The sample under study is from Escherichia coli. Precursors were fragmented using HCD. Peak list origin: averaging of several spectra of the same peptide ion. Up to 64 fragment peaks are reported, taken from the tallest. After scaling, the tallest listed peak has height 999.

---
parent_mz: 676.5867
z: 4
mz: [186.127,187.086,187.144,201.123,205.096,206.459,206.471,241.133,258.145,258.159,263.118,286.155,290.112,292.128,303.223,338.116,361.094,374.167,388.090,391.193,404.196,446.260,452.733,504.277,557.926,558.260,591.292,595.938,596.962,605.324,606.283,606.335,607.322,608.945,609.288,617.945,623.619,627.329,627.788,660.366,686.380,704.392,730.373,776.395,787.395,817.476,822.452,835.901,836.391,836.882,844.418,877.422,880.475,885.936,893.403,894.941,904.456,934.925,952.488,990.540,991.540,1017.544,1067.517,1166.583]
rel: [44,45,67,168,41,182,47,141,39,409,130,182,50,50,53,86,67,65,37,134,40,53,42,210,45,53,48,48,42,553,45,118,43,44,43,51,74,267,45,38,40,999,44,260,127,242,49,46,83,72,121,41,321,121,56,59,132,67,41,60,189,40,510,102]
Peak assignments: 704.39: y6, 605.32: y5, 817.48: y7, 504.28: y4, 391.19: y3, 904.46: b9-H2O, 606.34: y5 iso1, 836.39: b15++, 836.88: b15++ iso1, 934.93: b17-H2O++, 374.17: y3-NH3, 893.40: b16++, 558.26: b15+++ iso1, 595.94: b16+++, 557.93: b15+++, 452.73: b9-H2O++, 686.38: y6-H2O, 1017.54: b10-H2O
Plausible peptides:
1. KQVSDGVAHIH(+79.97)ASFNNTIVTITDR | high, 90%
PTMs: phosphorylation on H11 | Calculated mass: 2702.3177 Da | Backbone bonds with an ion: 7 of 23 | Protein's organism: Escherichia coli | Order taken from the database: K1-N15, T22-R24